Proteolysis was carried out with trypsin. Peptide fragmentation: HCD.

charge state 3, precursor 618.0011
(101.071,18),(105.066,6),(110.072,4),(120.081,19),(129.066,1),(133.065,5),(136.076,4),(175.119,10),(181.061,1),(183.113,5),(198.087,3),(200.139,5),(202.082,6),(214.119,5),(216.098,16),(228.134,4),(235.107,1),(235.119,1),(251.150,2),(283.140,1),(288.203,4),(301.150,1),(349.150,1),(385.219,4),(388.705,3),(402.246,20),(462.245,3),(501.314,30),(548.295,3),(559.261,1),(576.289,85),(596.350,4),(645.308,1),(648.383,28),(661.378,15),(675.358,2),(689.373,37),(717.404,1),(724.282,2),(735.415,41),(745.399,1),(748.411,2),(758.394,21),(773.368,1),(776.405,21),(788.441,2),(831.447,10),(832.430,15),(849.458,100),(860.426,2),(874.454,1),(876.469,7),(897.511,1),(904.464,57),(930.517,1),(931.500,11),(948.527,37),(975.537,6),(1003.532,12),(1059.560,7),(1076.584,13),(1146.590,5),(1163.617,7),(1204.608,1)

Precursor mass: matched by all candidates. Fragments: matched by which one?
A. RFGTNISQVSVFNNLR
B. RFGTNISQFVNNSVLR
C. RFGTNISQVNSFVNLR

Answer: C (RFGTNISQVNSFVNLR).

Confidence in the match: 0.99
Peak assignments: 101.071 (imm Q); 120.081 (imm F); 175.119 (y1); 198.087 (int(TN-H2O)); 200.139 (int(NI-CO)); 202.082 (int(NS)); 214.119 (int(VN)); 216.098 (int(TN)); 228.134 (int(NI)); 235.107 (int(SF)); 283.140 (int(VNS-H2O)); 288.203 (y2); 301.150 (int(VNS)); 349.150 (int(NSF)); 385.219 (y3-NH3); 388.705 (b7^2+); 402.246 (y3); 462.245 (b4); 501.314 (y4); 548.295 (a5); 559.261 (b5-NH3); 576.289 (b5); 648.383 (y5); 661.378 (a6); 689.373 (b6); 717.404 (y6-H2O); 735.415 (y6); 748.411 (a7); 758.394 (b7-H2O); 776.405 (b7); 831.447 (y7-H2O); 832.430 (y7-NH3); 849.458 (y7); 876.469 (a8); 904.464 (b8); 930.517 (y8-H2O); 931.500 (y8-NH3); 948.527 (y8); 975.537 (a9); 1003.532 (b9); 1059.560 (y9-NH3); 1076.584 (y9); 1146.590 (y10-NH3); 1163.617 (y10); 1204.608 (b11)